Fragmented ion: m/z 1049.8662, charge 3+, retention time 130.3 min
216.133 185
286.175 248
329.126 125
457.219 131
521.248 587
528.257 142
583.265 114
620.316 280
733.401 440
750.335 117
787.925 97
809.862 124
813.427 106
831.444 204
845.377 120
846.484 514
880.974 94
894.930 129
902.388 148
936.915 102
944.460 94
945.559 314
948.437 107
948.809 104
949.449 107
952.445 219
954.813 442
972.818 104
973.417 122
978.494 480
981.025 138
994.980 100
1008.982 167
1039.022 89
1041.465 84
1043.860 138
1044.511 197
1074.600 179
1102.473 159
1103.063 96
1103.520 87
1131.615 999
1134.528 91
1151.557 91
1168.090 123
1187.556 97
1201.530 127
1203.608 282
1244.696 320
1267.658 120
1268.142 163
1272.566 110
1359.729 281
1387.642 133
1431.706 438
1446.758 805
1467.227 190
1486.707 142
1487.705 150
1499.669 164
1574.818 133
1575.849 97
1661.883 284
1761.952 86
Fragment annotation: 521.248: y5, 620.316: y6 +V, 733.401: y7 +L, 846.484: y8 +I, 945.559: y9 +V, 1074.600: y10 +E, 1131.615: y11 +G, 1244.696: y12 +I, 1359.729: y13 +D, 1446.758: y14 +S, 787.925: y15++ +K, 1661.883: y16 +S, 831.444: y16++, 880.974: y17++ +V, 981.025: y19++ +AE, 1168.090: y22++ +MQD, 1203.608: y23++ +A, 1267.658: y24++ +K, 1431.706: y27++ +PCQ, 954.813: y27+++, 1467.227: y28++ +A, 286.175: b3 +TIA, 813.427: b8, 944.460: b9 +M, 1187.556: b11 +QD, 1387.642: b13 +AE, 1486.707: b14 +V, 894.930: b17++ +SKS, 952.445: b18++ +D, 1008.982: b19++ +I, 1151.557: b22++ +GEV, 528.257: b10-NH3++, 1043.860: precursor-H2O+++, 216.133: SK internal, 329.126: PCQ internal, 457.219: PCQK internal, 1487.705: b14 13C
Possible peptides:
* TIAPCQKAMQDAEVSKSDIGEVILVGGMTR (prob. 0.99)
Mods: none | Theoretical neutral mass: 3146.5774 Da | Explained intensity: 73% | Backbone bonds with an ion: 20 of 29 | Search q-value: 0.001

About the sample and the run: Organisms in this study: Homo sapiens and Mus musculus. Proteolytic enzyme: trypsin. Instrument | Q Exactive.